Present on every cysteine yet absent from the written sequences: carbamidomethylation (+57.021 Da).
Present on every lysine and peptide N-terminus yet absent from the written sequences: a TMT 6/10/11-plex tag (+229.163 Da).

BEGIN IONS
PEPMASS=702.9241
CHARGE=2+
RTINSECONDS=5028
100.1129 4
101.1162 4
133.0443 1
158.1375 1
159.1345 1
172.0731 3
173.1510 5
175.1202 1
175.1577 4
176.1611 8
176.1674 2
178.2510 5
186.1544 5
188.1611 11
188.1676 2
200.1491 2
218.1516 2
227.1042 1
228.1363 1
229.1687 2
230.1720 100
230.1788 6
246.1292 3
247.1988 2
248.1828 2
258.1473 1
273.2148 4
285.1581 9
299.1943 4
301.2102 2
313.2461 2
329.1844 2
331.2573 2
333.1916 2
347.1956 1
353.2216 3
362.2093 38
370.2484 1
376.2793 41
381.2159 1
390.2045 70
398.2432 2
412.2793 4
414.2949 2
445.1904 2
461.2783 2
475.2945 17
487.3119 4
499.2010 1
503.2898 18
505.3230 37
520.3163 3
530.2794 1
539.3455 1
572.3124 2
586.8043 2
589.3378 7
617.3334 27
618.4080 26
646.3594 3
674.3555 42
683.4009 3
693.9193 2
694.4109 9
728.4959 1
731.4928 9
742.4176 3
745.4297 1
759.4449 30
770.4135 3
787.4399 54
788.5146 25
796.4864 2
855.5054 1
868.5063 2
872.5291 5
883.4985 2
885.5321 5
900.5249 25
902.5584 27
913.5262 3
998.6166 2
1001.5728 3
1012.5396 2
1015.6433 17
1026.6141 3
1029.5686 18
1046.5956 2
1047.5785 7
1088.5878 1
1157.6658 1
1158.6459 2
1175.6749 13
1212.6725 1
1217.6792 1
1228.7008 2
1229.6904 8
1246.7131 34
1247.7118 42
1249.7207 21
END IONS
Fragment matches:
C(cam) immonium: 133.0443
int NG: 172.0731
int IN: 228.1363
cleaved tag: 230.1720
int ING: 285.1581
a1: 362.2093
y1: 376.2793
b1: 390.2045
int INGL: 398.2432
a2: 475.2945
y2-H2O: 487.3119
b2: 503.2898
y2: 505.3230
a3: 589.3378
b3: 617.3334
y3: 618.4080
a4: 646.3594
b4: 674.3555
p-H2O²⁺: 693.9193
p-NH3²⁺: 694.4109
y4: 731.4928
a5: 759.4449
b5-NH3: 770.4135
b5: 787.4399
y5: 788.5146
a6: 872.5291
b6-NH3: 883.4985
y6-NH3: 885.5321
b6: 900.5249
y6: 902.5584
y7-NH3: 998.6166
a7: 1001.5728
b7-NH3: 1012.5396
y7: 1015.6433
b7: 1029.5686
Leading candidate: CINGLIEK, probability 99%
Modifications: only the fixed ones | Calculated monoisotopic mass: 1403.8212 Da | Precursor error: +8.8 ppm | Share of listed intensity explained: 71% | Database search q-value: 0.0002 | Protein: Methyl-accepting chemotaxis sensory transducer (Dhaf_4430, B8FVN3)

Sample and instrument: The sample derives from Desulfitobacterium hafniense DCB-2. The peptides come from proteins digested with trypsin. The fragmentation method was HCD, and the measurements were made on Orbitrap Fusion Lumos.